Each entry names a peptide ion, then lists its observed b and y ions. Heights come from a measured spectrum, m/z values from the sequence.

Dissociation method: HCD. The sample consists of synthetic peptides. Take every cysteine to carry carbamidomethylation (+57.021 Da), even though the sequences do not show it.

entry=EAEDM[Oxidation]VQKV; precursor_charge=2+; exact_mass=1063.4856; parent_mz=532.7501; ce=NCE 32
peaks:
m/z 118.086 (I=100) [y1]
m/z 201.087 (I=190) [b2]
m/z 246.181 (I=999) [y2]
m/z 330.130 (I=20) [b3]
m/z 368.189 (I=20) [y6(2+)]
m/z 374.240 (I=230) [y3]
m/z 432.710 (I=20) [y7(2+)]
m/z 468.229 (I=10) [y8(2+)]
m/z 473.308 (I=220) [y4]
m/z 592.192 (I=40) [b5]
m/z 620.344 (I=160) [y5]
m/z 691.260 (I=40) [b6]
m/z 735.371 (I=390) [y6]
m/z 819.319 (I=20) [b7]
m/z 864.413 (I=320) [y7]
m/z 935.450 (I=90) [y8]
END

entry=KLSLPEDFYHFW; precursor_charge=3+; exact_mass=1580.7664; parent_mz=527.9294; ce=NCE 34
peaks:
m/z 205.097 (I=80) [y1]
m/z 242.186 (I=60) [b2]
m/z 270.181 (I=30) [b5(2+)]
m/z 329.218 (I=60) [b3]
m/z 352.166 (I=130) [y2]
m/z 400.182 (I=60) [y5(2+)]
m/z 442.302 (I=999) [b4]
m/z 489.224 (I=240) [y3]
m/z 539.355 (I=100) [b5]
m/z 570.743 (I=50) [y8(2+)]
m/z 615.811 (I=10) [b10(2+)]
m/z 652.288 (I=200) [y4]
m/z 668.398 (I=90) [b6]
m/z 783.425 (I=180) [b7]
m/z 799.356 (I=100) [y5]
m/z 914.383 (I=140) [y6]
m/z 1043.426 (I=40) [y7]
m/z 1093.556 (I=10) [b9]
END

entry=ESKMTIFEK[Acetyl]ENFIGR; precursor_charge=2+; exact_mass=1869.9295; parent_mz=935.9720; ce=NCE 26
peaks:
m/z 175.119 (I=50) [y1]
m/z 232.140 (I=110) [y2]
m/z 345.177 (I=100) [b3]
m/z 345.224 (I=100) [y3]
m/z 476.217 (I=280) [b4]
m/z 577.265 (I=80) [b5]
m/z 606.336 (I=80) [y5]
m/z 690.349 (I=110) [b6]
m/z 735.378 (I=70) [y6]
m/z 827.935 (I=220) [y13(2+)]
m/z 871.451 (I=120) [y14(2+)]
m/z 905.484 (I=330) [y7]
m/z 1034.526 (I=360) [y8]
m/z 1181.595 (I=999) [y9]
m/z 1294.679 (I=390) [y10]
m/z 1395.727 (I=629) [y11]
m/z 1526.767 (I=340) [y12]
END

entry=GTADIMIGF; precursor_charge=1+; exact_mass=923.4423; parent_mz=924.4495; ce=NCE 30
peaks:
m/z 159.076 (I=150) [b2]
m/z 223.108 (I=130) [y2]
m/z 336.192 (I=90) [y3]
m/z 345.140 (I=999) [b4]
m/z 458.225 (I=729) [b5]
m/z 589.265 (I=689) [b6]
m/z 702.349 (I=70) [b7]
END

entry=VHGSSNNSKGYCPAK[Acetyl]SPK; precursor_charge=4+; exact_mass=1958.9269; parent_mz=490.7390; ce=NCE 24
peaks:
m/z 147.113 (I=10) [y1]
m/z 237.135 (I=110) [b2]
m/z 244.166 (I=90) [y2]
m/z 251.155 (I=10) [y4(2+)]
m/z 291.635 (I=10) [b6(2+)]
m/z 331.198 (I=120) [y3]
m/z 335.200 (I=699) [y6(2+)]
m/z 348.657 (I=40) [b7(2+)]
m/z 392.173 (I=10) [b8(2+)]
m/z 415.215 (I=40) [y7(2+)]
m/z 431.188 (I=60) [b12(3+)]
m/z 456.220 (I=10) [b9(2+)]
m/z 468.220 (I=30) [b5]
m/z 484.731 (I=60) [b10(2+)]
m/z 501.303 (I=569) [y4]
m/z 566.263 (I=609) [b11(2+)]
m/z 572.340 (I=190) [y5]
m/z 575.274 (I=300) [y16(3+)]
m/z 582.263 (I=60) [b6]
m/z 589.305 (I=30) [y10(2+)]
m/z 646.278 (I=619) [b12(2+)]
m/z 669.393 (I=999) [y6]
m/z 689.843 (I=50) [y12(2+)]
m/z 696.306 (I=40) [b7]
m/z 730.323 (I=30) [b14(2+)]
m/z 783.338 (I=40) [b8]
END

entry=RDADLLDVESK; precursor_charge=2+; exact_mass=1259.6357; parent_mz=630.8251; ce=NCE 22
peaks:
m/z 147.113 (I=150) [y1]
m/z 234.145 (I=969) [y2]
m/z 272.135 (I=40) [b2]
m/z 363.187 (I=140) [y3]
m/z 458.199 (I=390) [b4]
m/z 462.256 (I=649) [y4]
m/z 571.283 (I=40) [b5]
m/z 577.283 (I=70) [y5]
m/z 684.367 (I=70) [b6]
m/z 799.394 (I=919) [b7]
m/z 803.451 (I=300) [y7]
m/z 898.463 (I=190) [b8]
m/z 989.515 (I=50) [y9]
m/z 1027.505 (I=999) [b9]
m/z 1114.537 (I=160) [b10]
END

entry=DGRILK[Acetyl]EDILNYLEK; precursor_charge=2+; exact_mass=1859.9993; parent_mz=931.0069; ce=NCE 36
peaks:
m/z 147.113 (I=230) [y1]
m/z 276.155 (I=230) [y2]
m/z 329.157 (I=70) [b3]
m/z 389.239 (I=170) [y3]
m/z 427.740 (I=20) [b7(2+)]
m/z 442.241 (I=50) [b4]
m/z 485.254 (I=300) [b8(2+)]
m/z 541.796 (I=120) [b9(2+)]
m/z 552.303 (I=110) [y4]
m/z 555.325 (I=90) [b5]
m/z 598.338 (I=30) [b10(2+)]
m/z 655.359 (I=20) [b11(2+)]
m/z 666.346 (I=80) [y5]
m/z 725.430 (I=150) [b6]
m/z 736.891 (I=130) [b12(2+)]
m/z 779.430 (I=30) [y6]
m/z 854.473 (I=190) [b7]
m/z 873.493 (I=70) [y14(2+)]
m/z 892.514 (I=20) [y7]
m/z 969.500 (I=999) [b8]
m/z 1082.584 (I=539) [b9]
m/z 1195.668 (I=290) [b10]
m/z 1306.689 (I=20) [y10]
m/z 1309.711 (I=519) [b11]
m/z 1472.774 (I=150) [b12]
m/z 1585.858 (I=90) [b13]
m/z 1714.901 (I=30) [b14]
END

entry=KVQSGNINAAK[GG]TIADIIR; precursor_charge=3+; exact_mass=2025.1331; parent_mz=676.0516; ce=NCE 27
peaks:
m/z 175.119 (I=90) [y1]
m/z 228.171 (I=40) [b2]
m/z 288.203 (I=50) [y2]
m/z 356.229 (I=70) [b3]
m/z 364.208 (I=20) [b7(2+)]
m/z 401.287 (I=130) [y3]
m/z 421.230 (I=110) [b8(2+)]
m/z 443.261 (I=30) [b4]
m/z 456.749 (I=210) [b9(2+)]
m/z 516.314 (I=160) [y4]
m/z 522.314 (I=280) [y8(2+)]
m/z 557.833 (I=160) [y9(2+)]
m/z 587.351 (I=519) [y5]
m/z 593.351 (I=100) [y10(2+)]
m/z 613.336 (I=180) [b11(2+)]
m/z 614.326 (I=100) [b6]
m/z 650.373 (I=50) [y11(2+)]
m/z 663.860 (I=100) [b12(2+)]
m/z 700.435 (I=450) [y6]
m/z 706.915 (I=40) [y12(2+)]
m/z 720.402 (I=50) [b13(2+)]
m/z 727.410 (I=200) [b7]
m/z 755.920 (I=40) [b14(2+)]
m/z 792.447 (I=30) [y14(2+)]
m/z 801.483 (I=999) [y7]
m/z 813.434 (I=50) [b15(2+)]
m/z 835.963 (I=60) [y15(2+)]
m/z 841.453 (I=180) [b8]
m/z 869.976 (I=40) [b16(2+)]
m/z 899.992 (I=80) [y16(2+)]
m/z 912.490 (I=190) [b9]
m/z 926.518 (I=20) [b17(2+)]
m/z 949.526 (I=80) [y17(2+)]
m/z 983.527 (I=280) [b10]
m/z 1043.621 (I=260) [y8]
m/z 1114.658 (I=130) [y9]
m/z 1185.695 (I=50) [y10]
m/z 1225.665 (I=10) [b11]
m/z 1299.738 (I=40) [y11]
END